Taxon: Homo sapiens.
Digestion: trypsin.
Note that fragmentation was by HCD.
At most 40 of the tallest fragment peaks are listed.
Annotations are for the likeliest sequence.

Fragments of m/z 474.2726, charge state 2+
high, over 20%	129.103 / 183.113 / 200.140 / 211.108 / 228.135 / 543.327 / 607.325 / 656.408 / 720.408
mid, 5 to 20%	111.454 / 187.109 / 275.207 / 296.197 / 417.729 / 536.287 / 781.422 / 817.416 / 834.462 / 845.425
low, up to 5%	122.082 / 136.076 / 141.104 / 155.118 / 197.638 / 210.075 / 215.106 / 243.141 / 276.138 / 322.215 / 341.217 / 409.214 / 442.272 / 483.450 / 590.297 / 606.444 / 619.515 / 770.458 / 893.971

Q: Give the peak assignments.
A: 129.103 is y1-18 | 200.140 is a2 | 211.108 is b2-17 | 228.135 is b2 | 275.207 is y2 | 276.138 is M(+15.99)K internal | 341.217 is b3 | 409.214 is y7-17^2 | 417.729 is y7^2 | 442.272 is prec-64^2 | 536.287 is y4 | 543.327 is y5-64 | 590.297 is y5-17 | 607.325 is y5 | 656.408 is y6-64 | 720.408 is y6 | 770.458 is y7-64

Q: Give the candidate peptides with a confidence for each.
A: LNIANM(+15.99)KK
Reliability: very strong, 99%

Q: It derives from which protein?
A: Adaptin ear-binding coat-associated protein 2 (NECAP2, Q9NVZ3), residues 160 to 167.

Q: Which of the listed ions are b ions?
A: b2 and b3.

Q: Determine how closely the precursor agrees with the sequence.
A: Theoretical m/z = 474.2708, thus error = +3.9 ppm.